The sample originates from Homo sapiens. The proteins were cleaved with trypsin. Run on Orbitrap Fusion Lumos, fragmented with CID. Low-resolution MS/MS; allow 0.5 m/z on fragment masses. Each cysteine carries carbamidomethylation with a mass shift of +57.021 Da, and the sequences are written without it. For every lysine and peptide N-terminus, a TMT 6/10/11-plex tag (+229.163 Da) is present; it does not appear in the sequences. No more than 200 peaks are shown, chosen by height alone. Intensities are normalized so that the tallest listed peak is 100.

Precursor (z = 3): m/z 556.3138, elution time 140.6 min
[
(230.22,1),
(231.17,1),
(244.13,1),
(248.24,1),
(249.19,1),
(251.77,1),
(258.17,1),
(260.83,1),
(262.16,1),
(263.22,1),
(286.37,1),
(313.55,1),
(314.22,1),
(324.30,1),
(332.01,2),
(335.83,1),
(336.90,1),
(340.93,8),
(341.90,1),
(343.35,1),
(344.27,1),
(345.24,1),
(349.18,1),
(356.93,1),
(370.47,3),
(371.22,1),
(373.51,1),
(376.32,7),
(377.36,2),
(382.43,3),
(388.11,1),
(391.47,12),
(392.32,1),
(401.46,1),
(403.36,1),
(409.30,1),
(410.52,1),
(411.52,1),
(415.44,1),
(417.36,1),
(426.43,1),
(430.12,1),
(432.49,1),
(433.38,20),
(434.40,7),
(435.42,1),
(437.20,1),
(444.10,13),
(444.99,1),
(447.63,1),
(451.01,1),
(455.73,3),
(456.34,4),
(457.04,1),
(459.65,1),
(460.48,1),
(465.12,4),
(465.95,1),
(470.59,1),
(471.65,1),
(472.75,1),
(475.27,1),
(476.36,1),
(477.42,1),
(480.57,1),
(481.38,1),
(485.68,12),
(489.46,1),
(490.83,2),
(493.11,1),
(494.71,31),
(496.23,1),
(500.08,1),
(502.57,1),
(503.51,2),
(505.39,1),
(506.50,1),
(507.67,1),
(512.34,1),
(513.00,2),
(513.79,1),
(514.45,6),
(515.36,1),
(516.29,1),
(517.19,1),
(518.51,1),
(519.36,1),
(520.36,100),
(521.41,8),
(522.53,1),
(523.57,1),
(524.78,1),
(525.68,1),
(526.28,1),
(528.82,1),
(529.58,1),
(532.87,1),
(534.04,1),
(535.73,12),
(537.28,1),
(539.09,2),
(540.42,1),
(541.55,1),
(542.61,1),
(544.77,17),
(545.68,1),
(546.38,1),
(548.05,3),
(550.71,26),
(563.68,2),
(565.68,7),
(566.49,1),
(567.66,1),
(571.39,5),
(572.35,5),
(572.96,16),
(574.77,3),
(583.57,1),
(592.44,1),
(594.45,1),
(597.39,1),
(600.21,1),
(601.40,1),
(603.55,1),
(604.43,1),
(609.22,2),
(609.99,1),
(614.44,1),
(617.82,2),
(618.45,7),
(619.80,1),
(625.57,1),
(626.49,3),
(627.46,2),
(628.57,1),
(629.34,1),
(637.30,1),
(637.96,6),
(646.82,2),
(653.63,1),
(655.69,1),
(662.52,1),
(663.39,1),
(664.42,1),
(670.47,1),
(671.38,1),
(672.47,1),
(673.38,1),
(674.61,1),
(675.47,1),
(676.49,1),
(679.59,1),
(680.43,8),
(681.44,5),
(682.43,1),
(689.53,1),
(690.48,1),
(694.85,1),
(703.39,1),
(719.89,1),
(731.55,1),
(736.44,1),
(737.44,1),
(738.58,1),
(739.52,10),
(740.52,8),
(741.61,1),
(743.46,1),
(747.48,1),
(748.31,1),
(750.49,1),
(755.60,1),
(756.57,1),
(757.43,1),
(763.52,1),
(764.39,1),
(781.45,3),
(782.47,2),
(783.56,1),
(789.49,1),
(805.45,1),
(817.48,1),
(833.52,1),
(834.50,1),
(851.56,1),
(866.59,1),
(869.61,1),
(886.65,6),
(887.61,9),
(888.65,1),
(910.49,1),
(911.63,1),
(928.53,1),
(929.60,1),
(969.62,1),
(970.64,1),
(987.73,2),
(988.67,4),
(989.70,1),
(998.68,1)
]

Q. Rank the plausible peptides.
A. IGPELFTCSGK, 99%

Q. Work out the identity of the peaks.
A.
y1: 376.32
y2: 433.38
y3: 520.36
y4: 680.43
y4(2+): 340.93
y5: 781.45
y5(2+): 391.47
b4: 626.49
b5: 739.52
b5(2+): 370.47
b6: 886.65
b6(2+): 444.10
b7: 987.73
b7(2+): 494.71
b9(2+): 617.82
parent-18(3+): 550.71
y1 13C: 377.36
y2 13C: 434.40

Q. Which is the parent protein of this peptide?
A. DNA topoisomerase 3-beta-1 (TOP3B, O95985), residues 435 to 445.